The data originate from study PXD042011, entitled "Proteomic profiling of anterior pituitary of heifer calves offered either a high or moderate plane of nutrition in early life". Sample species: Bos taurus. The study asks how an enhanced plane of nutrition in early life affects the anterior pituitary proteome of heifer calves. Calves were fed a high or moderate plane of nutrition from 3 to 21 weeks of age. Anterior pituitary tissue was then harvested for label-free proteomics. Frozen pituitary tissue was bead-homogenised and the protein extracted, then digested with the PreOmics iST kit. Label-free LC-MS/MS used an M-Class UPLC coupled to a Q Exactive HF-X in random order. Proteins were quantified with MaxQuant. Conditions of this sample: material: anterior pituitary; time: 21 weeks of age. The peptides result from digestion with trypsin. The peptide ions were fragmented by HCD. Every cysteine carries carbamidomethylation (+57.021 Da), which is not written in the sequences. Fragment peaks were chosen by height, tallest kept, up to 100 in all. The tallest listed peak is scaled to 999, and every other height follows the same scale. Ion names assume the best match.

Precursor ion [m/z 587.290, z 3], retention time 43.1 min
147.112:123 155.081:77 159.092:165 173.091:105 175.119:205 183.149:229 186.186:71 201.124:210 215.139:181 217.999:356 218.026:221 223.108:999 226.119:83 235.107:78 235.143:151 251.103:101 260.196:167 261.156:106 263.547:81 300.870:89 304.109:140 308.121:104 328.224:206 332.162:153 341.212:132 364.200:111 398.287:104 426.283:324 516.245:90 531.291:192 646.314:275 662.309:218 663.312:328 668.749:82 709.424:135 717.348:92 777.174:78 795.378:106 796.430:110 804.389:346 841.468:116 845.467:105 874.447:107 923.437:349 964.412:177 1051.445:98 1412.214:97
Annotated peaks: 175.119 y1 +R, 531.291 y4 +EVQ, 646.314 y5 +D, 717.348 y6 +A, 804.389 y7 +S, 964.412 y8 +C, 1051.445 y9 +S, 426.283 b4, 709.424 b6 +PW, 398.287 a4, 159.092 imm(W)
Suggested sequence: VRGLPWSCSADEVQR (prob. 0.99)
PTMs: only the fixed ones; Molecular formula: C74H118N24O24S; Bonds covered: 8 of 14; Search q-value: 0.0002; Protein: Heteroous nuclear ribonucleoprotein H1 (HNRNPH1, A0A3Q1N348); Residues: 15-29; Organism: Bos taurus; Measured neutral mass: 1758.848 Da